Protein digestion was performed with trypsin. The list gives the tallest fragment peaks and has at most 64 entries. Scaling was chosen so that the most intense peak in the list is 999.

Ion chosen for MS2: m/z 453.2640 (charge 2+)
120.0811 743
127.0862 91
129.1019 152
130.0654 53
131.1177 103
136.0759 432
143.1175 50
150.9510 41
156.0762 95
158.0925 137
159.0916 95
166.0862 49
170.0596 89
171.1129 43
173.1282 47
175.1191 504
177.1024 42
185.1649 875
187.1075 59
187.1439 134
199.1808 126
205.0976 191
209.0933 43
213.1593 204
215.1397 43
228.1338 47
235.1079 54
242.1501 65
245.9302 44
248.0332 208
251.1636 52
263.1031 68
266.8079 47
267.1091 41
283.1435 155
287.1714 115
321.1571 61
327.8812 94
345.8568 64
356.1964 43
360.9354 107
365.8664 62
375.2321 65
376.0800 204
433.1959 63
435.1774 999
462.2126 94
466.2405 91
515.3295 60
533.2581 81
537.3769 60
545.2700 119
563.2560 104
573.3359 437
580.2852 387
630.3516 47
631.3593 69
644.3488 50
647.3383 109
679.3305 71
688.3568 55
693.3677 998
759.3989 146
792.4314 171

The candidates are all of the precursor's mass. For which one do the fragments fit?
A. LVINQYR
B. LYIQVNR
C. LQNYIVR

A = LVINQYR. Per candidate, the matched b and y ions number 6 for A, 2 for B and 4 for C.

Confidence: confident
Marked peaks:
| m/z | ion |
|---|---|
| 136.08 | immonium Y |
| 158.09 | y1-NH3 |
| 175.12 | y1 |
| 185.16 | a2 |
| 213.16 | b2 |
| 321.16 | y2-NH3 |
| 466.24 | y3 |
| 563.26 | y4-NH3 |
| 580.29 | y4 |
| 693.37 | y5 |
| 792.43 | y6 |